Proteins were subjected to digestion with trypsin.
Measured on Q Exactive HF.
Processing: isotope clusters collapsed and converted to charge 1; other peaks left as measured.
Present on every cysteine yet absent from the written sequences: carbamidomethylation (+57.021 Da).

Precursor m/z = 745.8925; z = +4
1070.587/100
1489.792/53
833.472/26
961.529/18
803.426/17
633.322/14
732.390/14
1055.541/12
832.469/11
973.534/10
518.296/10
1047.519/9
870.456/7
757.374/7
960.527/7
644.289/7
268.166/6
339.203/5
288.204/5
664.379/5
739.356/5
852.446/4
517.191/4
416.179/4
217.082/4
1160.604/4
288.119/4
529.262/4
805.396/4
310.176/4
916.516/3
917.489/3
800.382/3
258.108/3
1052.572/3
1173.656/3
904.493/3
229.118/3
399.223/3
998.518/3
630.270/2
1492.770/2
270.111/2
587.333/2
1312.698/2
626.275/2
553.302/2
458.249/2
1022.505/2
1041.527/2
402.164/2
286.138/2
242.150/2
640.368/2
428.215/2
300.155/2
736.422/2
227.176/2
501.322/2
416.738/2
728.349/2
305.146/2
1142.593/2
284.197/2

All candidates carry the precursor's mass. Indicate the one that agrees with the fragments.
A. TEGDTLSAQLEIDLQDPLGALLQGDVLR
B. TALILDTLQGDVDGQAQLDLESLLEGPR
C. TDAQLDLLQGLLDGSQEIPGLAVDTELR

The answer is C.

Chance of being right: 0.99
Peak identities: 288.204 -> y2; 518.296 -> y4; 633.322 -> y5; 732.390 -> y6; 803.426 -> y7; 916.516 -> y8; 973.534 -> y9; 1070.587 -> y10; 217.082 -> b2; 288.119 -> b3; 416.179 -> b4; 529.262 -> b5; 644.289 -> b6; 757.374 -> b7; 870.456 -> b8; 998.518 -> b9; 1055.541 -> b10; 1052.572 -> y10-H2O; 270.111 -> b3-H2O; 626.275 -> b6-H2O; 739.356 -> b7-H2O; 852.446 -> b8-H2O; 227.176 -> internal LL; 229.118 -> internal LD; 242.150 -> internal QL; 258.108 -> internal QE; 268.166 -> internal IPG; 284.197 -> internal GLL; 286.138 -> internal LDG; 339.203 -> internal PGLA; 399.223 -> internal GLLD; 402.164 -> internal GSQE; 428.215 -> internal DAQL; 553.302 -> internal PGLAVD